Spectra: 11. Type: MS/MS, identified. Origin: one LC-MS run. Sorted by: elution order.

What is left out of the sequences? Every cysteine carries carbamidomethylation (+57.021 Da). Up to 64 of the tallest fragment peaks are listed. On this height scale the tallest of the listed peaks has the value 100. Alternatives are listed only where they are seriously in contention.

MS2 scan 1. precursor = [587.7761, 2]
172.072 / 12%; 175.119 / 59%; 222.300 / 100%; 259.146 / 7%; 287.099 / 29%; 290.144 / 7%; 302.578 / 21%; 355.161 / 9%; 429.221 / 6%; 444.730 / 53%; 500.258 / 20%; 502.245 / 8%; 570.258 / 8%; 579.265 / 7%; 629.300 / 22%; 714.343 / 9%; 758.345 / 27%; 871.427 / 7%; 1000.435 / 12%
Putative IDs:
* GNDLEEARDR	90%
Precursor mass error: +0.2 ppm
Share of listed intensity explained: 64%
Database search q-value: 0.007
From protein: phosphoribosylamine--glycine ligase (KK1_007070, A0A151U4Z1)
Order not shown by the fragments: G1-N2, L4-R8
Peak assignments: 172.072 -> b2, 175.119 -> y1, 287.099 -> b3, 290.144 -> y2, 429.221 -> y3-NH3, 444.730 -> y7²⁺, 500.258 -> y4-NH3, 502.245 -> y8²⁺, 579.265 -> prec-NH3²⁺, 629.300 -> y5-NH3, 758.345 -> y6-NH3, 871.427 -> y7-NH3, 1000.435 -> b9

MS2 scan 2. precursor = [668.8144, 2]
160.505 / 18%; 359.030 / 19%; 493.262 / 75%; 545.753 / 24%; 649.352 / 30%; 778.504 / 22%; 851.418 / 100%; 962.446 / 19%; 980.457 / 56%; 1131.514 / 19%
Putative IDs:
* IDQESDGVSASTK	90%
Precursor mass error: -0.9 ppm
Share of listed intensity explained: 79%
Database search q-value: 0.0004
From protein: Galactokinase (KK1_000240, A0A151SH14)
Order not shown by the fragments: I1-Q3, S5-D6, G7-V8, S9-K13
Peak assignments: 493.262 -> y5, 545.753 -> y11-H2O²⁺, 649.352 -> y7, 851.418 -> y9, 962.446 -> y10-H2O, 980.457 -> y10

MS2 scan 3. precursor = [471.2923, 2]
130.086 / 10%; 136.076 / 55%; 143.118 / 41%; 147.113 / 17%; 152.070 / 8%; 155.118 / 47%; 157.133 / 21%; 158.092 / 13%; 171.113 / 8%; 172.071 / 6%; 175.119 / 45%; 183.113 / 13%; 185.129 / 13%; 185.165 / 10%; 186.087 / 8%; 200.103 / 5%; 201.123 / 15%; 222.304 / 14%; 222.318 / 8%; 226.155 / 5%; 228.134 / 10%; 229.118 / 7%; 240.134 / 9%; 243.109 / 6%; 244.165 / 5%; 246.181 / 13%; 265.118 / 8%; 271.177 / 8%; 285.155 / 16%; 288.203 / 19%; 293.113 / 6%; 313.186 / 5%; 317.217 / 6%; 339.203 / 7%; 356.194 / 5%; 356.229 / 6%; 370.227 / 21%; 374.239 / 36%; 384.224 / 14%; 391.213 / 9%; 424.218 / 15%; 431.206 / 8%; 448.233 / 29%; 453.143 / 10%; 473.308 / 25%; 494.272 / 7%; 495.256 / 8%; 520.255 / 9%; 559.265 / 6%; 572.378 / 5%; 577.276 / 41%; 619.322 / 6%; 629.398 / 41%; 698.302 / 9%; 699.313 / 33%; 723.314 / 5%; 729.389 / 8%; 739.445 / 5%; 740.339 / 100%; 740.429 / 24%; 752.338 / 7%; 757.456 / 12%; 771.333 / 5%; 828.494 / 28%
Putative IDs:
* IAQGVVGAVK	99%
Precursor mass error: -0.6 ppm
Share of listed intensity explained: 30%
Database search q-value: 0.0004
From protein: Inosine-5'-monophosphate dehydrogenase (KK1_044882, A0A151QVG2)
Order not shown by the fragments: none
Peak assignments: 130.086 -> y1-NH3, 147.113 -> y1, 157.133 -> a2, 185.129 -> b2, 228.134 -> int(VGA), 246.181 -> y2, 285.155 -> int(QGV), 313.186 -> b3, 317.217 -> y3, 356.194 -> int(AQGV), 356.229 -> y4-H2O, 374.239 -> y4, 384.224 -> int(QGVV), 473.308 -> y5, 572.378 -> y6, 629.398 -> y7, 740.429 -> y8-NH3, 757.456 -> y8, 828.494 -> y9

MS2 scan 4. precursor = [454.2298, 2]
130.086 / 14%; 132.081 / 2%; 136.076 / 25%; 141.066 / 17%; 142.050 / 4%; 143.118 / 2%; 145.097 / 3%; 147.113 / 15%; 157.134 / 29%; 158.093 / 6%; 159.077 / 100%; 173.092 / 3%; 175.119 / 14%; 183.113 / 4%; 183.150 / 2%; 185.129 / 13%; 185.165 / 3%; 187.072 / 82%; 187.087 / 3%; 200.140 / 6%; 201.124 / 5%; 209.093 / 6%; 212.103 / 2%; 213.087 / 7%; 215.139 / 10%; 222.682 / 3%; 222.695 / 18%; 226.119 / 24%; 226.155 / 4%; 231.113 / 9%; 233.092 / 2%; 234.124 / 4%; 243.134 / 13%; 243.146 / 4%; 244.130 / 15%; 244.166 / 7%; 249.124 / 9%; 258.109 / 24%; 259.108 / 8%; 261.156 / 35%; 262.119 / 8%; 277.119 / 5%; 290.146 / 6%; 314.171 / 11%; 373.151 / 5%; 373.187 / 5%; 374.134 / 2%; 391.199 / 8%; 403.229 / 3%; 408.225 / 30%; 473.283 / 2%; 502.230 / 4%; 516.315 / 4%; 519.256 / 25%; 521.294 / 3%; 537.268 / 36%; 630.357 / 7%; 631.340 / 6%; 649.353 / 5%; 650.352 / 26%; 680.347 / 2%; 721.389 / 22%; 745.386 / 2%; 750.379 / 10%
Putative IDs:
* DAAIEFNK	99%
Precursor mass error: +0.4 ppm
Share of listed intensity explained: 69%
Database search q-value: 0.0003
From protein: Caffeoyl-CoA O-methyltransferase At4g26220 family (KK1_036852, A0A151RGJ5)
Order not shown by the fragments: D1-A2
Peak assignments: 130.086 -> y1-NH3, 147.113 -> y1, 157.134 -> int(AI-CO), 159.077 -> a2, 185.129 -> int(AI), 187.072 -> b2, 215.139 -> int(IE-CO), 234.124 -> int(FN-CO), 243.134 -> int(IE), 243.146 -> y2-H2O, 244.130 -> y2-NH3, 249.124 -> int(EF-CO), 258.109 -> b3, 259.108 -> int(EF-H2O), 261.156 -> y2, 262.119 -> int(FN), 277.119 -> int(EF), 314.171 -> int(AIE), 391.199 -> y3-NH3, 408.225 -> y3, 519.256 -> y4-H2O, 537.268 -> y4, 650.352 -> y5, 721.389 -> y6

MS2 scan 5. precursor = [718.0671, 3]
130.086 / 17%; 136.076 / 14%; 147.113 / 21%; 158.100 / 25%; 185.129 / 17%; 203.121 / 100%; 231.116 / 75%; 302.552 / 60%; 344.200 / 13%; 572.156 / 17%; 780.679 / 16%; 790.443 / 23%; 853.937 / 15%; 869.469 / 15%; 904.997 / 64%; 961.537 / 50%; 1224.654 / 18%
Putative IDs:
* MVIAASGAVKHEDIVEQVKK	90%
Precursor mass error: +3.4 ppm
Share of listed intensity explained: 74%
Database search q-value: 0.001
From protein: Mitochondrial-processing peptidase subunit beta (KK1_030138, A0A151S069)
Order not shown by the fragments: M1-V2, A5-S6, G7-K10, H11-K19
Peak assignments: 130.086 -> y1-NH3, 147.113 -> y1, 185.129 -> int(IA), 203.121 -> a2, 231.116 -> b2, 344.200 -> b3, 790.443 -> y14²⁺, 869.469 -> y16²⁺, 904.997 -> y17²⁺, 961.537 -> y18²⁺, 1224.654 -> y10

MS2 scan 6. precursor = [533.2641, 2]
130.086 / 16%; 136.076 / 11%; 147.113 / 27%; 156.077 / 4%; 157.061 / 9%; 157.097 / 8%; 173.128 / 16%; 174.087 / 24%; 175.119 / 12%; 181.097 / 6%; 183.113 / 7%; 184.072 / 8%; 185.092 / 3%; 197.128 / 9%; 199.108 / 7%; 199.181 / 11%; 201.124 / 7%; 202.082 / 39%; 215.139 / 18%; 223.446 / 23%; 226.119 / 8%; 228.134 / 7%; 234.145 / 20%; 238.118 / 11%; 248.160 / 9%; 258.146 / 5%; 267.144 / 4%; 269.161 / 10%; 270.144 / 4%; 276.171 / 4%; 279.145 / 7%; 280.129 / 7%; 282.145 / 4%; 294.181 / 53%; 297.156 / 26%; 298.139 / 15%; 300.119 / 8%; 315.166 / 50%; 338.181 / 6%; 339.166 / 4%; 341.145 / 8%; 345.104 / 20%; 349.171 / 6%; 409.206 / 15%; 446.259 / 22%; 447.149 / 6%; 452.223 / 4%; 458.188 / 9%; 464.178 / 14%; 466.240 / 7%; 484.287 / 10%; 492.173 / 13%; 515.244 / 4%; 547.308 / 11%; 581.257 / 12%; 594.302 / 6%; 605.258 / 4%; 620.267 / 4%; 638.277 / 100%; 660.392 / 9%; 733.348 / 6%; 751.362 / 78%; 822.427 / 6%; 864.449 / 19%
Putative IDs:
* NSLIGGDDFK	99%
Precursor mass error: -0.2 ppm
Share of listed intensity explained: 60%
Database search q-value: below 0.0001
Order not shown by the fragments: N1-S2, G6-D7
Peak assignments: 130.086 -> y1-NH3, 147.113 -> y1, 173.128 -> int(SL-CO), 174.087 -> a2, 183.113 -> int(SL-H2O), 184.072 -> b2-H2O, 201.124 -> int(SL), 202.082 -> b2, 228.134 -> int(IGG), 276.171 -> y2-H2O, 294.181 -> y2, 297.156 -> b3-H2O, 298.139 -> b3-NH3, 315.166 -> b3, 345.104 -> int(GGDD), 409.206 -> y3, 581.257 -> y5, 620.267 -> y6-H2O, 638.277 -> y6, 733.348 -> y7-H2O, 751.362 -> y7, 864.449 -> y8

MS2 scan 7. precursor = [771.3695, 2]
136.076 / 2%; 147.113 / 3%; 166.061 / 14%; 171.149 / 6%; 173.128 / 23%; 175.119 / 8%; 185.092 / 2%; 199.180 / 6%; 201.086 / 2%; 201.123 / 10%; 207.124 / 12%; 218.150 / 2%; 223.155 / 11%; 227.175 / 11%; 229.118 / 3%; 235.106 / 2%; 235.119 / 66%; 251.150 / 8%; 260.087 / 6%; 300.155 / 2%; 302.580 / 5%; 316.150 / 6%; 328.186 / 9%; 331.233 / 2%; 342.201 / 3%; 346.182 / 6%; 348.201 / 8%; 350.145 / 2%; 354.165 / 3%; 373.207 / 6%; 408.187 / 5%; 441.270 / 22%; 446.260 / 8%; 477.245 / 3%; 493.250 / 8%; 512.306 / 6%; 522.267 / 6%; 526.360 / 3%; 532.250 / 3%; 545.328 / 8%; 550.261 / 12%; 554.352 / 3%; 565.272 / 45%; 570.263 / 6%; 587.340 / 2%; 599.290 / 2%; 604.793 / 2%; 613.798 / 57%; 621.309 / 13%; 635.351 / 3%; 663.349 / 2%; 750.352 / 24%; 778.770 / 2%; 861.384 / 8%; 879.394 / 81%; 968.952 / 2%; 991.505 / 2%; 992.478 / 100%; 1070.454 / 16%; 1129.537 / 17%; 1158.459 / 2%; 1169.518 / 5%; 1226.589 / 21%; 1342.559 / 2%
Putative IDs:
* SLDPHIEEQFGGGR	99%
Precursor mass error: -1.7 ppm
Share of listed intensity explained: 76%
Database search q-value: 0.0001
From protein: 40S ribosomal protein S8 (KK1_029556, A0A151S1X3)
Order not shown by the fragments: S1-L2
Peak assignments: 173.128 -> a2, 175.119 -> y1, 201.123 -> b2, 207.124 -> int(PH-CO), 223.155 -> int(HI-CO), 229.118 -> int(LD), 235.119 -> int(PH), 251.150 -> int(HI), 316.150 -> b3, 346.182 -> y4, 348.201 -> int(PHI), 350.145 -> int(DPH), 477.245 -> int(PHIE), 493.250 -> y5, 522.267 -> a5, 532.250 -> b5-H2O, 550.261 -> b5, 565.272 -> y10²⁺, 604.793 -> y11-H2O²⁺, 613.798 -> y11²⁺, 621.309 -> y6, 635.351 -> a6, 663.349 -> b6, 750.352 -> y7, 861.384 -> y8-H2O, 879.394 -> y8, 992.478 -> y9, 1129.537 -> y10, 1226.589 -> y11

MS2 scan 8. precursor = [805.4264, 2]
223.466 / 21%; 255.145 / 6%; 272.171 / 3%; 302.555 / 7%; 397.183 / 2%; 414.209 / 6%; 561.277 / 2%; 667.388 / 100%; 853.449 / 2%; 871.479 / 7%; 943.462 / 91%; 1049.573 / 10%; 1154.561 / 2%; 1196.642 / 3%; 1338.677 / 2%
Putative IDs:
* AGERFPVADPNLAPR	90%
Precursor mass error: +0.6 ppm
Share of listed intensity explained: 87%
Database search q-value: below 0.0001
From protein: D-ribulose kinase (KK1_036168, A0A151RII2)
Order not shown by the fragments: A1-R4, P6-V7, A8-D9, P10-N11, L12-A13, P14-R15
Peak assignments: 255.145 -> y2-NH3, 272.171 -> y2, 397.183 -> b4-NH3, 414.209 -> b4, 561.277 -> b5, 667.388 -> y6, 853.449 -> y8, 943.462 -> b9, 1049.573 -> y10, 1154.561 -> b11, 1196.642 -> y11, 1338.677 -> b13

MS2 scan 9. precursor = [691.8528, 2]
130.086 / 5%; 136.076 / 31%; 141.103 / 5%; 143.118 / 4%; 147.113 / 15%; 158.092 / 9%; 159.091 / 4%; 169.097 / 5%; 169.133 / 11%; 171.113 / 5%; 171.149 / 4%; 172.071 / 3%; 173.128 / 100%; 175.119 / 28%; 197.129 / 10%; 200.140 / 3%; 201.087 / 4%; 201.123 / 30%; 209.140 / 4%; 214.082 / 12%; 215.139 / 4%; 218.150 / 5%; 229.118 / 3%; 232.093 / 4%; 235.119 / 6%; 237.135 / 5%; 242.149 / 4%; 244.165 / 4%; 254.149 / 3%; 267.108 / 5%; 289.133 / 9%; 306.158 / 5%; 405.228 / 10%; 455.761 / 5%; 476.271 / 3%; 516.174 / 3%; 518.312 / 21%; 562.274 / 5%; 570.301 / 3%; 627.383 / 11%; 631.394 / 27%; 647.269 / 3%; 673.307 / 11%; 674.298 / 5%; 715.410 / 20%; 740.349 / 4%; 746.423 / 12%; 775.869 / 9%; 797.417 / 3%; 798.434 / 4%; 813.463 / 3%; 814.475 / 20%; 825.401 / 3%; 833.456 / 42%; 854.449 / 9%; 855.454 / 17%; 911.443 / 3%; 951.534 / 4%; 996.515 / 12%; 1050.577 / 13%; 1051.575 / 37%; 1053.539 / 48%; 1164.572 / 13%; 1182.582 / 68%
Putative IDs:
* TVEGYSDIIVMR	99%
Precursor mass error: -0.1 ppm
Share of listed intensity explained: 58%
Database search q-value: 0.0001
From protein: aspartate carbamoyltransferase (KK1_006063, A0A151U2I2)
Order not shown by the fragments: T1-V2
Peak assignments: 136.076 -> imm Y, 158.092 -> y1-NH3, 173.128 -> a2, 175.119 -> y1, 201.123 -> b2, 229.118 -> int(VE), 289.133 -> y2-NH3, 306.158 -> y2, 405.228 -> y3, 518.312 -> y4, 631.394 -> y5, 746.423 -> y6, 833.456 -> y7, 996.515 -> y8, 1053.539 -> y9, 1164.572 -> y10-H2O, 1182.582 -> y10

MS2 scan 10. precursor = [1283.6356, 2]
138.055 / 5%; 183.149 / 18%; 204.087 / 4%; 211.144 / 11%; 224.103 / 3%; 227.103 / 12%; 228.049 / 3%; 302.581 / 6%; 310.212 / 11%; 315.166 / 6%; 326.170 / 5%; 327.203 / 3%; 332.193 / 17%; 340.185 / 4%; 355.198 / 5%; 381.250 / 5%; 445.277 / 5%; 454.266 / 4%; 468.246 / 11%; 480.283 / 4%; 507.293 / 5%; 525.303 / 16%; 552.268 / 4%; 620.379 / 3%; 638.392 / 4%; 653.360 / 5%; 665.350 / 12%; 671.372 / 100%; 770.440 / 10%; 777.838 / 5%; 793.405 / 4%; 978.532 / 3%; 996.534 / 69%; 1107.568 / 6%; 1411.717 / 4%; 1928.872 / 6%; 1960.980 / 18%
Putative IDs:
* GSPIVAITDDGETWQPEVPEIQGK	90%
Precursor mass error: -1.3 ppm
Share of listed intensity explained: 88%
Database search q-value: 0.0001
Order not shown by the fragments: G1-I4, T8-E12, T13-Q15, P16-E17, P19-E20, Q22-K24
Peak assignments: 183.149 -> int(PI-CO), 211.144 -> int(PI), 224.103 -> b3-H2O, 227.103 -> int(PE), 310.212 -> int(PIV), 315.166 -> y3-NH3, 326.170 -> int(PEV), 327.203 -> a4, 332.193 -> y3, 340.185 -> int(PEI), 355.198 -> b4, 381.250 -> int(PIVA), 445.277 -> y4, 454.266 -> b5, 468.246 -> int(PEIQ), 507.293 -> b6-H2O, 525.303 -> b6, 552.268 -> int(PEVPE), 620.379 -> b7-H2O, 638.392 -> b7, 653.360 -> y6-H2O, 665.350 -> int(PEVPEI), 671.372 -> y6, 770.440 -> y7, 978.532 -> y9-H2O, 996.534 -> y9, 1107.568 -> y10-NH3, 1411.717 -> y12, 1928.872 -> y17

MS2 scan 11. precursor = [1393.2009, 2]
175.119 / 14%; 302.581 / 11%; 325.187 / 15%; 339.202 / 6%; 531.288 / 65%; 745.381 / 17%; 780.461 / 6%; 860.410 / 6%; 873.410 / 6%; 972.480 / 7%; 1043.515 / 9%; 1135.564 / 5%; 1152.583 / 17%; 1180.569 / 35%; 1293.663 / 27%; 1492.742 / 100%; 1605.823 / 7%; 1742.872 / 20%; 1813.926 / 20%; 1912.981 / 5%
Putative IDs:
* NPIQEYQVAHIPGALFFDVDGIADR	90%
Precursor mass error: +0.0 ppm
Share of listed intensity explained: 94%
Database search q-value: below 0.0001
From protein: Sulfurtransferase (KK1_036744, A0A151RH20)
Order not shown by the fragments: N1-I3, Q4-Q7, P12-F17, V19-D20, G21-D24
Peak assignments: 175.119 -> y1, 325.187 -> b3, 339.202 -> int(PIQ), 531.288 -> y5, 745.381 -> y7, 860.410 -> y8, 873.410 -> b7, 972.480 -> b8, 1043.515 -> b9, 1152.583 -> a10, 1180.569 -> b10, 1293.663 -> b11, 1492.742 -> y14, 1605.823 -> y15, 1742.872 -> y16, 1813.926 -> y17, 1912.981 -> y18

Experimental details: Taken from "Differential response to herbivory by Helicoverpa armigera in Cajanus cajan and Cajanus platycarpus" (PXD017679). Taxonomy: Cajanus cajan. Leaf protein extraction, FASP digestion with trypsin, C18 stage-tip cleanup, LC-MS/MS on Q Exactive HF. Recorded for this sample: material: leaf. Cleavage enzyme: trypsin. Tandem mass spectra were obtained on Q Exactive HF.